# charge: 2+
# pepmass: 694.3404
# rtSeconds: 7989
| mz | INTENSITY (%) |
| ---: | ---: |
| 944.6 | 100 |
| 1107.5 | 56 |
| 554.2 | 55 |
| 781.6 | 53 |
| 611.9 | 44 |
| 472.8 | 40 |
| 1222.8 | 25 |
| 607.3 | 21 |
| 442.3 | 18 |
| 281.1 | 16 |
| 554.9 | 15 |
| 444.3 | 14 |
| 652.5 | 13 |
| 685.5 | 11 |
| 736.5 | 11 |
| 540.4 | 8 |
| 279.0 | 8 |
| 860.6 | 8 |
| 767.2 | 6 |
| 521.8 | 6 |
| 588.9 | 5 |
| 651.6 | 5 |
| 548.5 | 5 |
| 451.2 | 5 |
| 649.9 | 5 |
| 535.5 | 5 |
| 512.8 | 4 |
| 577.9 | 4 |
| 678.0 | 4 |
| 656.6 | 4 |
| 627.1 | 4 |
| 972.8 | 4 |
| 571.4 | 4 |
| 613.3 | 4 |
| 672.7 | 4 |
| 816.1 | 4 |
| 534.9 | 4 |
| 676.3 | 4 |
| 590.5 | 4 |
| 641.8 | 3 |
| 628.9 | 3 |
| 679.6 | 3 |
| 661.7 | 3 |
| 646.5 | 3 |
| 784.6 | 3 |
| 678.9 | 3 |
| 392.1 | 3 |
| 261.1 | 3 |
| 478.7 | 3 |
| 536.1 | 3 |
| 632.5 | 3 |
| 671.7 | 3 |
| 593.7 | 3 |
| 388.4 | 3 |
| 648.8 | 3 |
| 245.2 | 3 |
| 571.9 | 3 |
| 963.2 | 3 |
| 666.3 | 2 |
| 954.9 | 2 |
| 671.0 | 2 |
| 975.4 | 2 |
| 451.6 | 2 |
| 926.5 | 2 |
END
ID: (+304.21)-SFLEYYDF [almost certain]
Modifications: a TMTpro tag on the N-terminus
Formula: C62[13C]7H91N9[15N]2O19
Share of listed intensity explained: 48%
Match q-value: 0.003
Species: Mus musculus
Observed mass: 1386.666 Da
Cleavage: one end was not made by the enzyme
Order taken from the database: S1-L3
Fragment ions: {"y2": 281.1, "y3": 444.3, "y4": 607.3, "y5": 736.5, "b3": 652.5, "b4": 781.6, "b5": 944.6, "b6": 1107.5, "b7": 1222.8, "b5-H2O": 926.5, "precursor-H2O++": 685.5}

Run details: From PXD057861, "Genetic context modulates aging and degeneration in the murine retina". The specimen is from Mus musculus. The sample: material: retina; mixed conditions: nine mouse strains at 4, 12 and 18 months, both sexes, plus pooled carrier channel. The peptides come from proteins digested with trypsin. MS instrument: Orbitrap Eclipse | fragmentation: CID. Expect fragment mass errors of up to 0.5 m/z.